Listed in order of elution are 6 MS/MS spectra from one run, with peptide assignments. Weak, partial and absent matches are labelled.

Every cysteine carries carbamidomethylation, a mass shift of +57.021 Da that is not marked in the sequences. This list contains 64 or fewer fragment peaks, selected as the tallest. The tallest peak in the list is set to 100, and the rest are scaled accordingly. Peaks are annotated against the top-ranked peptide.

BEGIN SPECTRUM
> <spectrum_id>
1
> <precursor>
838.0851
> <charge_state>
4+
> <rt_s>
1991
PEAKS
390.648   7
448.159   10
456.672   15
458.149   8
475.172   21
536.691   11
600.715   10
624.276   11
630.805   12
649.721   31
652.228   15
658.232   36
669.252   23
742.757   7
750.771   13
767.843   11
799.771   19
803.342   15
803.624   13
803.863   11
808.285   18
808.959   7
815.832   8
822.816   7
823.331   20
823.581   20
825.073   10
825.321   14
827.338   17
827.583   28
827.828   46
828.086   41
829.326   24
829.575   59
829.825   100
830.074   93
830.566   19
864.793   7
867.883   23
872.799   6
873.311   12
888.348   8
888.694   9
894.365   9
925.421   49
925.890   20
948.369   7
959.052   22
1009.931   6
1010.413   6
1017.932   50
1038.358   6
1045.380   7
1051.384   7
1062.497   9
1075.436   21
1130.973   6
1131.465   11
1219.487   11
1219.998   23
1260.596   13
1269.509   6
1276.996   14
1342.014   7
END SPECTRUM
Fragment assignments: y5 = 624.276 | y9 = 1062.497 | y11 +PT = 1260.596 | y11 2+ = 630.805 | y13 2+ +NC = 767.843 | y15 2+ +EA = 867.883 | y18 2+ +GQD = 1017.932 | y19 2+ +D = 1075.436 | y21 2+ +CQ = 1219.487 | y22 2+ +D = 1276.996 | y23 3+ +Q = 894.365 | y25 3+ +GH = 959.052 | b3 +(carb)-RCD = 475.172 | b5 +GH = 669.252 | b7 2+ +QD = 456.672 | b8 2+ +C = 536.691 | b9 2+ +Q = 600.715 | b10 2+ +D = 658.232 | b12 2+ +GQ = 750.771 | b13 2+ +D = 808.285 | b14 2+ +E = 872.799 | b20 3+ = 808.959 | y20-NH3 2+ = 1130.973 | b3-NH3 = 458.149 | b5-NH3 = 652.228 | b6-NH3 2+ = 390.648 | b7-NH3 2+ = 448.159 | b10-NH3 2+ = 649.721 | b13-NH3 2+ = 799.771 | y20-NH3 2+ 13C = 1131.465 | y21 2+ 13C = 1219.998
Match: (carb)-RCDGHQDCQDGQDEANCPTHSTLTCTSR, probability 75%
Neutral mass: 3348.311 Da

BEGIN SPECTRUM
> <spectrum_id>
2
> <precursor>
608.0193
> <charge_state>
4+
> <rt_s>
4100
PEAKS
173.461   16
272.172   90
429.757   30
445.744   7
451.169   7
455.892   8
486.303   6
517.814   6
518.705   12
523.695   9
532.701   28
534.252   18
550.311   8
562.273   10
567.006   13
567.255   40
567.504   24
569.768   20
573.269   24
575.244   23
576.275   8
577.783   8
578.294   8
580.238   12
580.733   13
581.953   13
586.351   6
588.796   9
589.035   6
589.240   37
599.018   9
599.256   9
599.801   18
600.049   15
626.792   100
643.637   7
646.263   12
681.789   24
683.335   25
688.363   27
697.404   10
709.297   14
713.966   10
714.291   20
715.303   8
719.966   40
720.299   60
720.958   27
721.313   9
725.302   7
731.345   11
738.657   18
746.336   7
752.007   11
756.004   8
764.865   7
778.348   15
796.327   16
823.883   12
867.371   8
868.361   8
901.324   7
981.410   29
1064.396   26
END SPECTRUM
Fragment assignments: y2 +PR = 272.172 | y9 2+ = 534.252 | y10 2+ +A = 569.768 | y11 2+ +N = 626.792 | y12 2+ +I = 683.335 | y12 3+ = 455.892 | y13 2+ +Y = 764.865 | y20 3+ = 738.657 | b9 = 901.324 | b9 2+ = 451.169 | b10 +Y = 1064.396 | b10 2+ = 532.701 | b11 2+ +I = 589.240 | b12 2+ +N = 646.263 | b13 2+ +A = 681.789 | b14 2+ +S = 725.302 | b20 3+ = 719.966 | b10-H2O 2+ = 523.695 | b11-H2O 2+ = 580.238 | b11-NH3 2+ = 580.733 | int. PIMDHD = 709.297 | b20 3+ 13C = 720.299
Match: SQN(deam)SHGSSDYINASPIMDHDPR, probability 60%; alternatively SQ(deam)NSHGSSDYINASPIMDHDPR, probability 20%
Neutral mass: 2428.048 Da

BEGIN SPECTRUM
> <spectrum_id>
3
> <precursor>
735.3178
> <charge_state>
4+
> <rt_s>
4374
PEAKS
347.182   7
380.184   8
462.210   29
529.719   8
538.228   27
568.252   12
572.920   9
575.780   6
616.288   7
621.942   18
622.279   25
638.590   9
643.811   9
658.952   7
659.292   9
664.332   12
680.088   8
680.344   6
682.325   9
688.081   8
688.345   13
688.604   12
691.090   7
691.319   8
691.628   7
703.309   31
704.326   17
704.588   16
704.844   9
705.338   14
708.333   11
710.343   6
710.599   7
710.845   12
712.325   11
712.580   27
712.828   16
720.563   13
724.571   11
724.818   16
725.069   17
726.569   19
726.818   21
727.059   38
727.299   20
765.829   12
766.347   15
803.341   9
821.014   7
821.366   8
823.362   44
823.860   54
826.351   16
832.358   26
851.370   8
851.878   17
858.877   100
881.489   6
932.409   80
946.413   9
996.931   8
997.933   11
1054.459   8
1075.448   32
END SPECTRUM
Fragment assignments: y11 2+ = 643.811 | y12 2+ +E = 708.333 | y14 2+ +DD = 823.362 | y15 2+ +A = 858.877 | y15 3+ = 572.920 | y16 2+ +F = 932.409 | y16 3+ = 621.942 | y17 2+ +E = 996.931 | y22 3+ = 826.351 | b2 +(carb)-FR = 347.182 | b3 +D = 462.210 | b5 +PG = 616.288 | b6 +S = 703.309 | b7 +E = 832.358 | b8 +N = 946.413 | b9 +E = 1075.448 | b9 2+ = 538.228 | b9-NH3 2+ = 529.719 | y16 3+ 13C = 622.279 | y14 2+ 13C = 823.860
Match: (carb)-FRDPGSENEFADDEHSTVEESEGRR, probability 75%
Neutral mass: 2937.242 Da

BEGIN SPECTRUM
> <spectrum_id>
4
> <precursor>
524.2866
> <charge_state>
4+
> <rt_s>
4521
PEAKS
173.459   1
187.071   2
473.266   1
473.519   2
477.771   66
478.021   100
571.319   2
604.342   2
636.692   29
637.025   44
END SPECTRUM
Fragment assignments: nothing assigned
Match: none found
Neutral mass: 2093.117 Da

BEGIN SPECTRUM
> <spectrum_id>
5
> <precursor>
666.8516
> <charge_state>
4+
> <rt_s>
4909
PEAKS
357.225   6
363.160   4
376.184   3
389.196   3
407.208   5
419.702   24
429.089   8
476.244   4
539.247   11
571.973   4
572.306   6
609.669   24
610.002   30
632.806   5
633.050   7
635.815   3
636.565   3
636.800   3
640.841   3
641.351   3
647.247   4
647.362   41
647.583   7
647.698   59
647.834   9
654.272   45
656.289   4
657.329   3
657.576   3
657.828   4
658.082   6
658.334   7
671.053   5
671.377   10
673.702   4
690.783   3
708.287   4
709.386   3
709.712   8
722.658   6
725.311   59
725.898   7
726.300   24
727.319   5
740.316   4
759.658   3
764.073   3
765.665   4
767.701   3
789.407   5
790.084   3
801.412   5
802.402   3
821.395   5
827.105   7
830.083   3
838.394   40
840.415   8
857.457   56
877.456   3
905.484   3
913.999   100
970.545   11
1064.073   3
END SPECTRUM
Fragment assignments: y3 +DNK = 376.184 | y4 +Y = 539.247 | y5 +D = 654.272 | y6 +A = 725.311 | y6 2+ = 363.160 | y7 +I = 838.394 | y7 2+ = 419.702 | y8 2+ +I = 476.244 | y22 3+ = 789.407 | y23 3+ +L = 827.105 | b13 2+ = 671.377 | b17 2+ = 857.457 | b17 3+ = 571.973 | b18 2+ +I = 913.999 | b18 3+ = 609.669 | b19 2+ +I = 970.545 | b19 3+ = 647.362 | b21 3+ +AD = 709.386 | y6-NH3 = 708.287 | b18-NH3 2+ = 905.484 | b17 3+ 13C = 572.306 | b18 3+ 13C = 610.002 | b19 3+ 13C = 647.698
Match: GQLQRPTGVAVHPSGDIIIADYDNK, probability 90%
Explained intensity: 73% | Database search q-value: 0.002 | Neutral mass: 2663.377 Da

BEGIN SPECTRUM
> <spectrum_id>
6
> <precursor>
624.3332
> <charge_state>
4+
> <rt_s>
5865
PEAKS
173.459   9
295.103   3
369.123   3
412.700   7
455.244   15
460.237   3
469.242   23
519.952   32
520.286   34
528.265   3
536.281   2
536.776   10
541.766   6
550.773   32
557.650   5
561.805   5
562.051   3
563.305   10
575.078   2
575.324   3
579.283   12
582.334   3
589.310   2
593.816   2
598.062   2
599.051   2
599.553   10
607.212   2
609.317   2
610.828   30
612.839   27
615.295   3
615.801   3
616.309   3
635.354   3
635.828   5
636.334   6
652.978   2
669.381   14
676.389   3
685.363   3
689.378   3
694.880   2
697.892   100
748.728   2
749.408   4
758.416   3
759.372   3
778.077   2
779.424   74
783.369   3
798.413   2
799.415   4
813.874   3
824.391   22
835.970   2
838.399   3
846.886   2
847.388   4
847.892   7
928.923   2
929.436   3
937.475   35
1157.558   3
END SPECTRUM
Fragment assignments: y9 2+ = 563.305 | y10 2+ +V = 612.839 | y11 2+ +I = 669.381 | y12 2+ +G = 697.892 | y13 2+ +Y = 779.424 | y13 3+ = 519.952 | y14 2+ +I = 835.970 | y14 3+ = 557.650 | b9 = 824.391 | b9 2+ = 412.700 | b10 +I = 937.475 | b10 2+ = 469.242 | b11 2+ +Y = 550.773 | b12 +G = 1157.558 | b12 2+ = 579.283 | b13 2+ +I = 635.828 | b14 2+ +V = 685.363 | y12-NH3 2+ = 689.378 | b10-H2O 2+ = 460.237 | b11-H2O 2+ = 541.766 | y13 3+ 13C = 520.286 | b13 2+ 13C = 636.334
Match: VGSHITGGDIYGIVNENSLIKHK(carb), probability 40%
Neutral mass: 2493.304 Da

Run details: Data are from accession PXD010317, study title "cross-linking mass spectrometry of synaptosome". The sample originates from Mus musculus. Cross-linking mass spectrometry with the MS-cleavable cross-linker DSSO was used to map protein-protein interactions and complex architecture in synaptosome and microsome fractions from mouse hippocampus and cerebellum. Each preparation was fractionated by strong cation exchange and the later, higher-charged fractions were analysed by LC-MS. Conditions of this sample: run type: fraction series; strain: C57BL/6; material: cerebellum; extract: synaptosome fraction; treatment: DSSO cross-linking; fraction: SCX fraction 17. The proteins had been digested by trypsin. The instrument in this experiment was LTQ Orbitrap Elite; ions were fragmented by CID.